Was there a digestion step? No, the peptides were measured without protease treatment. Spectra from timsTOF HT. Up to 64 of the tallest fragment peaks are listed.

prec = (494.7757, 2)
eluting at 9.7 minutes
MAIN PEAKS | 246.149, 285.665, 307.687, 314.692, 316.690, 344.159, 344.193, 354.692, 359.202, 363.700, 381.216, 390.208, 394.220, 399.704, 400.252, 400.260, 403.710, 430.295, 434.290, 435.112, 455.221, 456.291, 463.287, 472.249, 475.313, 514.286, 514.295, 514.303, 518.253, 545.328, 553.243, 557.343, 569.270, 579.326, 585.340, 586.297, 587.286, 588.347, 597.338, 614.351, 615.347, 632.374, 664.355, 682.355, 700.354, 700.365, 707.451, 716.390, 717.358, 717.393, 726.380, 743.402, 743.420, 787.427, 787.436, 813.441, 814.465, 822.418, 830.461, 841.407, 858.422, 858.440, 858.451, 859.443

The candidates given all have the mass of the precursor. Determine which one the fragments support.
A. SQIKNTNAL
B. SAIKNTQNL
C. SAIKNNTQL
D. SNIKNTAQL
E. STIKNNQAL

Option B.

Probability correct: 0.99
Fragment ions:
y6	717.393
b6	615.347
b6-H2O	597.338
y7-NH3	813.441
y6²⁺	359.202
y6-NH3	700.365
b7	743.402
b7-NH3	726.380
b5	514.295
y2	246.149
internal KNTQ	472.249
internal KNT	344.193
y7	830.461
b7-NH3²⁺	363.700
b4	400.252
internal NTQ	344.159